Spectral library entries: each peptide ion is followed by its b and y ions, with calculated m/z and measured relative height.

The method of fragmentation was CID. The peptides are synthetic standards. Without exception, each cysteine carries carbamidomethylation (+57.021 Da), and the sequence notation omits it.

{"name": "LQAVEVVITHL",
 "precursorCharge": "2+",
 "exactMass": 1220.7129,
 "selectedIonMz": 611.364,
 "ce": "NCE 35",
 "peak_list": {"242.150": [306, "b2"],"269.161": [42, "y2"],"313.187": [196, "b3"],"341.218": [32, "y6^2"],"370.208": [96, "y3"],"412.255": [114, "b4"],"455.274": [18, "y8^2"],"483.293": [229, "y4"],"541.298": [76, "b5"],"545.816": [444, "b10^2"],"554.822": [124, "y10^2"],"582.361": [435, "y5"],"640.366": [87, "b6"],"681.429": [185, "y6"],"739.435": [132, "b7"],"810.472": [466, "y7"],"852.519": [65, "b8"],"909.540": [295, "y8"],"953.567": [20, "b9"],"980.578": [1000, "y9"],"1090.625": [14, "b10"],"1108.636": [14, "y10"]}}

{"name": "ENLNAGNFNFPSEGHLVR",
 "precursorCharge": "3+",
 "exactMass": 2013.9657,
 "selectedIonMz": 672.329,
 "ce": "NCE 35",
 "peak_list": {"244.093": [18, "b2"],"262.669": [2, "y4^2"],"274.187": [5, "y2"],"291.180": [6, "y5^2"],"355.701": [4, "y6^2"],"357.177": [13, "b3"],"387.271": [8, "y3"],"399.217": [11, "y7^2"],"447.743": [146, "y8^2"],"471.220": [12, "b4"],"521.277": [68, "y9^2"],"524.330": [280, "y4"],"542.257": [38, "b5"],"578.299": [104, "y10^2"],"581.352": [33, "y5"],"599.278": [15, "b6"],"651.833": [193, "y11^2"],"708.855": [47, "y12^2"],"710.394": [15, "y6"],"713.321": [5, "b7"],"737.365": [1000, "y13^2"],"772.884": [395, "y14^2"],"797.426": [13, "y7"],"814.858": [11, "b15^2"],"829.905": [394, "y15^2"],"860.390": [5, "b8"],"871.400": [5, "b16^2"],"886.447": [170, "y16^2"],"894.479": [74, "y8"],"920.934": [4, "b17^2"],"943.469": [5, "y17^2"],"974.433": [6, "b9"],"1041.548": [11, "y9"],"1121.501": [7, "b10"],"1155.591": [3, "y10"],"1218.554": [1, "b11"],"1302.659": [1, "y11"],"1416.702": [1, "y12"],"1741.793": [1, "b16"]}}

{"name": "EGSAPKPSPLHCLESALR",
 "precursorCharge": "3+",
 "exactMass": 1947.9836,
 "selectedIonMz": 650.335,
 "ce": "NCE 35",
 "peak_list": {"187.071": [3, "b2"],"223.640": [1, "y4^2"],"274.103": [39, "b3"],"288.161": [39, "y5^2"],"288.203": [39, "y2"],"334.174": [11, "b7^2"],"345.140": [36, "b4"],"359.240": [43, "y3"],"377.690": [19, "b8^2"],"424.718": [63, "y7^2"],"442.193": [19, "b5"],"446.272": [354, "y4"],"493.248": [549, "y8^2"],"551.288": [336, "b11^2"],"570.288": [34, "b6"],"575.315": [533, "y5"],"598.316": [178, "y10^2"],"631.303": [501, "b12^2"],"641.832": [613, "y11^2"],"667.341": [36, "b7"],"687.845": [87, "b13^2"],"688.399": [579, "y6"],"690.359": [660, "y12^2"],"752.367": [149, "b14^2"],"754.373": [121, "b8"],"754.406": [121, "y13^2"],"795.883": [70, "b15^2"],"802.932": [1000, "y14^2"],"831.401": [128, "b16^2"],"838.451": [137, "y15^2"],"848.429": [952, "y7"],"851.426": [47, "b9"],"881.967": [54, "y16^2"],"887.943": [129, "b17^2"],"910.478": [54, "y17^2"],"964.510": [291, "b10"],"985.488": [180, "y8"],"1098.572": [16, "y9"],"1101.569": [36, "b11"],"1195.625": [12, "y10"],"1261.599": [2, "b12"],"1374.683": [4, "b13"],"1379.710": [21, "y12"]}}

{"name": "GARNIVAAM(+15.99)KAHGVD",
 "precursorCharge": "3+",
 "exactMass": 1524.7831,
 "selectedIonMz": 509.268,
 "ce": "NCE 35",
 "peak_list": {"200.109": [25, "b4^2"],"214.100": [19, "y4^2"],"233.113": [70, "y2"],"256.651": [87, "b5^2"],"285.167": [53, "b3"],"290.135": [114, "y3"],"306.185": [192, "b6^2"],"313.666": [100, "y6^2"],"341.703": [218, "b7^2"],"377.222": [158, "b8^2"],"387.184": [126, "y7^2"],"399.210": [244, "b4"],"422.703": [450, "y8^2"],"427.194": [233, "y4"],"450.740": [145, "b9^2"],"458.221": [432, "y9^2"],"498.231": [985, "y5"],"512.294": [70, "b5"],"514.787": [31, "b10^2"],"550.306": [184, "b11^2"],"564.298": [8, "y11^2"],"611.362": [495, "b6"],"618.835": [1000, "b12^2"],"621.319": [57, "y12^2"],"626.326": [247, "y6"],"647.346": [403, "b13^2"],"682.399": [335, "b7"],"696.880": [220, "b14^2"],"699.370": [46, "y13^2"],"753.437": [204, "b8"],"773.361": [246, "y7"],"844.398": [193, "y8"],"900.472": [100, "b9"],"915.435": [350, "y9"],"1014.504": [4, "y10"],"1028.567": [6, "b10"],"1127.588": [3, "y11"]}}